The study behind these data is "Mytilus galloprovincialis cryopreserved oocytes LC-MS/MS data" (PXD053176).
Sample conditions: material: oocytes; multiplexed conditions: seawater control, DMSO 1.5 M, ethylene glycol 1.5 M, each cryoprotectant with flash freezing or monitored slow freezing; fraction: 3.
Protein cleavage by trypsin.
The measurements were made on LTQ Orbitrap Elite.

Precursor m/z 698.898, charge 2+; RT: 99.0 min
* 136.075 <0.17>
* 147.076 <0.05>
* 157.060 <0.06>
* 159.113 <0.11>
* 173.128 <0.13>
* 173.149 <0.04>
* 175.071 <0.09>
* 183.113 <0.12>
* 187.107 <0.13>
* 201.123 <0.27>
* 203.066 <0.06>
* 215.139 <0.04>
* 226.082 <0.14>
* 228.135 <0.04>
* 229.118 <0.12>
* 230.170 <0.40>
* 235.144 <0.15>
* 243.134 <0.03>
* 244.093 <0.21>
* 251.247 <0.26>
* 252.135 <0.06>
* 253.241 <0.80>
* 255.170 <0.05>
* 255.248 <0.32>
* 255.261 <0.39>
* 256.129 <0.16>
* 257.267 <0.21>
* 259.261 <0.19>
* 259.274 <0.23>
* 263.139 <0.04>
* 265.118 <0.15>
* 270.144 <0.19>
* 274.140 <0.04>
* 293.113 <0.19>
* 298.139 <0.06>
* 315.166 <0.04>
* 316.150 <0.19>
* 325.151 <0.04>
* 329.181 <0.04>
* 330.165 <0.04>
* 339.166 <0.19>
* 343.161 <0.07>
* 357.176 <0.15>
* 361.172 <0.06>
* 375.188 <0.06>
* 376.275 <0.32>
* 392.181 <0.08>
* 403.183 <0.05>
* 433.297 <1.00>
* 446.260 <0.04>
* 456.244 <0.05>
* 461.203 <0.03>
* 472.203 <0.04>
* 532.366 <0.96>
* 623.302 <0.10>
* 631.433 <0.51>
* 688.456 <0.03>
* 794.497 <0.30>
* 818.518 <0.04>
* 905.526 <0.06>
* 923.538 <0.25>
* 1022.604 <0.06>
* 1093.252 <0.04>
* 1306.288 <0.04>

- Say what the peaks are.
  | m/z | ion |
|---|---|
| 376.275 | y1 |
| 433.297 | y2 |
| 532.366 | y3 |
| 631.433 | y4 |
| 794.497 | y5 |
| 923.538 | y6 |
| 1022.604 | y7 |
| 201.123 | b2 |
| 375.188 | b4 |
| 905.526 | y6-18 |
| 183.113 | b2-18 |
| 270.144 | b3-18 |
| 357.176 | b4-18 |
| 456.244 | b5-18 |
| 173.128 | a2 |
| 147.076 | SS-28 internal |
| 157.060 | SS-18 internal |
| 159.113 | SV-28 internal |
| 175.071 | SS internal |
| 187.107 | SV internal |
| 229.118 | VE internal |
| 235.144 | YV-28 internal |
| 256.129 | SSV-18 internal |
| 263.139 | YV internal |
| 265.118 | EY-28 internal |
| 274.140 | SSV internal |
| 293.113 | EY internal |
| 298.139 | SVE-18 internal |
| 316.150 | SVE internal |
| 361.172 | SSSV internal |
| 392.181 | VEY internal |
| 403.183 | SSVE internal |
| 136.075 | Y immonium |
| 230.170 | tag ion |

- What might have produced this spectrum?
  LSSSVEYVVGK(tmt) (0.99)